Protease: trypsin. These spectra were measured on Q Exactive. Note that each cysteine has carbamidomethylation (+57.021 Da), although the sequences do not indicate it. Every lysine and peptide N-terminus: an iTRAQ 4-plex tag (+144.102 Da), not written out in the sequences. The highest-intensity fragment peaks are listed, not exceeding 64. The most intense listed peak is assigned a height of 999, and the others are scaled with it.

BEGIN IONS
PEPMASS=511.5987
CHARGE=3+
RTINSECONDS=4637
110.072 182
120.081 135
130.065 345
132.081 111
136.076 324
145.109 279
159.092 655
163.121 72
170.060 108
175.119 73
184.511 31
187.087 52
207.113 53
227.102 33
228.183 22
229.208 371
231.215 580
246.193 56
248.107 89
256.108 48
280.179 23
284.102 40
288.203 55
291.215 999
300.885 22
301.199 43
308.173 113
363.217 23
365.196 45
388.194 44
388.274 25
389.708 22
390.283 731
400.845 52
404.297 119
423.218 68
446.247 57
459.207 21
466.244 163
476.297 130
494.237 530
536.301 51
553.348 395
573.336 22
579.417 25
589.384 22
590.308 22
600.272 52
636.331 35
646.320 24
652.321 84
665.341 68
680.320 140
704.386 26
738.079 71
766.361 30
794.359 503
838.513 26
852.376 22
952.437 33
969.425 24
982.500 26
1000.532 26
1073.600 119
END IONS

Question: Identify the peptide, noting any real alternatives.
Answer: YGEWNWYVK (high)

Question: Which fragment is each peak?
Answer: 291.215 y(1) +K | 390.283 y(2) +V | 553.348 y(3) +Y | 308.173 b(1) +Y | 365.196 b(2) +G | 494.237 b(3) +E | 680.320 b(4) +W | 794.359 b(5) +N | 280.179 a(1) | 466.244 a(3) | 652.321 a(4) | 766.361 a(5) | 136.076 Y immonium | 159.092 W immonium | 145.109 cleaved tag